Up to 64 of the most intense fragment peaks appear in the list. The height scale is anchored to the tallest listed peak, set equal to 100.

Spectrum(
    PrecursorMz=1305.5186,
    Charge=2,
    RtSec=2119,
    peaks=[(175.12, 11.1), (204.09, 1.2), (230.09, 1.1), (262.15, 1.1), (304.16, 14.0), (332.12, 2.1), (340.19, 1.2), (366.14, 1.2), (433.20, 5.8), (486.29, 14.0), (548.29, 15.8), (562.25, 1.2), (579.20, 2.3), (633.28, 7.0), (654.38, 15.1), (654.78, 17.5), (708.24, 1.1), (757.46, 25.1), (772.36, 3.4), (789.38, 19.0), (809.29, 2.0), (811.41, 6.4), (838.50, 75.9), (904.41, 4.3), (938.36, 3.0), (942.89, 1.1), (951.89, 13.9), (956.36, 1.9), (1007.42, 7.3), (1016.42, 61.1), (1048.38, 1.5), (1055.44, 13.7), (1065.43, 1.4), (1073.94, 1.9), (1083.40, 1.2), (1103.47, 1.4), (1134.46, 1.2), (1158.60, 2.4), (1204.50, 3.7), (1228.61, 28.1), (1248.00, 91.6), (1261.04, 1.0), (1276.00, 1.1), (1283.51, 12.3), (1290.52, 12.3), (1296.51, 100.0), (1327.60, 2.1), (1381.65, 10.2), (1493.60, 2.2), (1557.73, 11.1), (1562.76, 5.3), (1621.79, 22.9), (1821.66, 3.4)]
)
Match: DSFNDETFGSSDSTSEDRAEEER (prob. 99%)
Modifications: none; Monoisotopic mass: 2609.0274 Da; Intensity explained: 58%; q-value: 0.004; Stretches of unproven order: F3-N4, G9-D12, S13-E16
Ion assignments:
175.12 → y1 +R
304.16 → y2 +E
433.20 → y3 +E
562.25 → y4 +E
633.28 → y5 +A
789.38 → y6 +R
904.41 → y7 +D
654.78 → y11^2
951.89 → y17^2
1016.42 → y18^2 +E
1073.94 → y19^2 +D
1204.50 → y21^2 +FN
1248.00 → y22^2 +S
579.20 → b5
708.24 → b6 +E
809.29 → b7 +T
956.36 → b8 +F
1821.66 → b17
772.36 → y6-NH3
1103.47 → y9-NH3
1493.60 → y13-NH3
942.89 → y17-H2O^2
1007.42 → y18-H2O^2
1065.43 → y19-NH3^2
332.12 → b3-H2O
938.36 → b8-H2O
1083.40 → b10-NH3
1296.51 → parent-H2O^2

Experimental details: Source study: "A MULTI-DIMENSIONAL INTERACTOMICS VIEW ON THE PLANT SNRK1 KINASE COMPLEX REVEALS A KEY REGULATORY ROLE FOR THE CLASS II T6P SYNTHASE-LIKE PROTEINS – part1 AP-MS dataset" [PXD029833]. Sample origin: Arabidopsis thaliana. The peptides result from digestion with trypsin.